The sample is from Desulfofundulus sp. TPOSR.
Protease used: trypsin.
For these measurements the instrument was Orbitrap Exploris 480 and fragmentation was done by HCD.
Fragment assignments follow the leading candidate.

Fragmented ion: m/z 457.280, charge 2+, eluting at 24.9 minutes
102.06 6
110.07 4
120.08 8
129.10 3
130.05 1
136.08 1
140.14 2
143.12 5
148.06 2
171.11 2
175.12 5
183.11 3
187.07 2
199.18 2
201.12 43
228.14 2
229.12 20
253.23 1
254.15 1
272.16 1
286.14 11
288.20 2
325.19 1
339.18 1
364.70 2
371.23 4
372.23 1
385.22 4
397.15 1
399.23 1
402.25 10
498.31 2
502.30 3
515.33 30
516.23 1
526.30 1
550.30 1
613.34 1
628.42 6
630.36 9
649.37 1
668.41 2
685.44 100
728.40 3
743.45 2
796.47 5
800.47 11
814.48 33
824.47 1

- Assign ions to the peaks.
  175.12	y_1 +R
288.20	y_2 +L
402.25	y_3 +N
515.33	y_4 +I
628.42	y_5 +I
685.44	y_6 +G
814.48	y_7 +E
229.12	b_2 +VE
286.14	b_3 +G
399.23	b_4 +I
385.22	y_3-NH3
498.31	y_4-NH3
668.41	y_6-NH3
796.47	y_7-H2O
201.12	a_2
371.23	a_4
143.12	internal GI-CO
171.11	internal GI
187.07	internal EG
228.14	internal IN
102.06	immonium E

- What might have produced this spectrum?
  * VEGIINLR, 0.99

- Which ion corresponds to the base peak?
  m/z 685.44 corresponds to y_6, i.e. the last 6 residues (GIINLR), charge 1+.

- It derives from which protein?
  Chemotaxis protein CheW (GFC01_15030, A0A6N7IUG5, Desulfofundulus thermobenzoicus), residues 43 to 50 (shared; other genes: 1).